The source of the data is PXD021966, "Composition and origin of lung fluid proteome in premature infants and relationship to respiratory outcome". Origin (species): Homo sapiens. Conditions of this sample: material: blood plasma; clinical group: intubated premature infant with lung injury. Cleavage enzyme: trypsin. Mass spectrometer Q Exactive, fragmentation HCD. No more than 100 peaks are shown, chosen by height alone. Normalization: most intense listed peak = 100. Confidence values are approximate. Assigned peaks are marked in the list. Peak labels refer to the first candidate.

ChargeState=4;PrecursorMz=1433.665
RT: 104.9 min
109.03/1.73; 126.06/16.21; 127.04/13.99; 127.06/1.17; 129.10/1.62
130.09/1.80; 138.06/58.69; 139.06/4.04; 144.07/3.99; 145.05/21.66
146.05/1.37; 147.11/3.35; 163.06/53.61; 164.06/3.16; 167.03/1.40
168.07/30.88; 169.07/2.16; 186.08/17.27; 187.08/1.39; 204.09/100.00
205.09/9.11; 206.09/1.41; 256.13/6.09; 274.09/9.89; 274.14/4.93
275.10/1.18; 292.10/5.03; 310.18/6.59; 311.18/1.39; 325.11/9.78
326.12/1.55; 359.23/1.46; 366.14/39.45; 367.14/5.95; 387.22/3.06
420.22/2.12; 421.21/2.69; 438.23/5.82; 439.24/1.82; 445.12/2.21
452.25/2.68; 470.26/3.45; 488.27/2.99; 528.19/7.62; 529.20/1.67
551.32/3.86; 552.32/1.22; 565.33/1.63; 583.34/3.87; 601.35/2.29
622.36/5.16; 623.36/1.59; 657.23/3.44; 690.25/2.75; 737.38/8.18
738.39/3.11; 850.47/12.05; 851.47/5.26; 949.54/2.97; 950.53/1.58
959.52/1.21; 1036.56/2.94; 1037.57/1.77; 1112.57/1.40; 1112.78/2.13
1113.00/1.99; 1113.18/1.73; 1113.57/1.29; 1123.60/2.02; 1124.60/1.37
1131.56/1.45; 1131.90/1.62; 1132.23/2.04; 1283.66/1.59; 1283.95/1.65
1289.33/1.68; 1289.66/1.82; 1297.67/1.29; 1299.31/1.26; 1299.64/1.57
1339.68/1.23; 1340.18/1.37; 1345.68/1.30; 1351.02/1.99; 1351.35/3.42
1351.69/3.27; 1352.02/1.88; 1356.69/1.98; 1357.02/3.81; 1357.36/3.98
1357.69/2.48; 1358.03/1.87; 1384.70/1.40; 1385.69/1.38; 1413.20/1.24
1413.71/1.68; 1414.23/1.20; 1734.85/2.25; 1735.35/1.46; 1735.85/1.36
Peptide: unknown